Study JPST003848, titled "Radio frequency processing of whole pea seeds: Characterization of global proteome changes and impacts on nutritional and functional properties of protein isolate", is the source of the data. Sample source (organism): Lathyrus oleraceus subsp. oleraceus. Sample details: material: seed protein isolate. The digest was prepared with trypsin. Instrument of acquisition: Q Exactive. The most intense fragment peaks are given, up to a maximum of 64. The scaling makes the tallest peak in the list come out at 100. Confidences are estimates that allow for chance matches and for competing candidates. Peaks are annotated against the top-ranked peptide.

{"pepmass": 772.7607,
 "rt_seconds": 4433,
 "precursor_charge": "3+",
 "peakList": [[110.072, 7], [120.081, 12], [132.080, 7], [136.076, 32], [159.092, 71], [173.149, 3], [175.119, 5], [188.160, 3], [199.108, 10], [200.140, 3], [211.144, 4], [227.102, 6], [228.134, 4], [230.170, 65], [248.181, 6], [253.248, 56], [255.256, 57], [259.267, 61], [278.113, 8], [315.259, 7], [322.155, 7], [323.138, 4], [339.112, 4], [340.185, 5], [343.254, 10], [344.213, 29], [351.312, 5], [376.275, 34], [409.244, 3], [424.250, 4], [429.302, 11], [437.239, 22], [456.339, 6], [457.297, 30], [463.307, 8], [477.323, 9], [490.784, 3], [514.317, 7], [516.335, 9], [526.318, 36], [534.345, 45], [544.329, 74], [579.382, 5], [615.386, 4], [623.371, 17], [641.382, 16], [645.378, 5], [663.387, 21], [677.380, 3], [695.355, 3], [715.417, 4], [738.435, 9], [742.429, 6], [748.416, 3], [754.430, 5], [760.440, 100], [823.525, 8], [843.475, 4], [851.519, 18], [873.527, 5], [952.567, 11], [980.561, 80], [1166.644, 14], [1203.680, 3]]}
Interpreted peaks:
mz,ion
136.076,immonium Y
159.092,immonium W
199.108,int. PE-28
200.140,int. NL-28
211.144,int. PL
227.102,int. PE
228.134,int. NL
230.170,cleaved tag
278.113,int. YN
340.185,int. PLE
344.213,b1
376.275,y1
429.302,a2
437.239,int. PPLE
457.297,b2
477.323,y2
516.335,a3
526.318,b3-18
534.345,y3
544.329,b3
623.371,b4-18
641.382,b4
645.378,y4-18
663.387,y4
738.435,b5
742.429,y5-18
760.440,y5
823.525,a6
851.519,b6
873.527,y6
952.567,a7
980.561,b7
1166.644,b8
Sequence: (+229.16)-NISPPLEWYNLPEGTK(+229.16) [0.99]
PTMs: a TMT 6/10/11-plex tag on the N-terminus and a TMT 6/10/11-plex tag on K16
Formula: C102[13C]8H168N22[15N]2O30
Backbone bonds with an ion: 14 of 15
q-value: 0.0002
Neutral mass: 2315.260 Da
Residues the ladder does not order: Y9-N10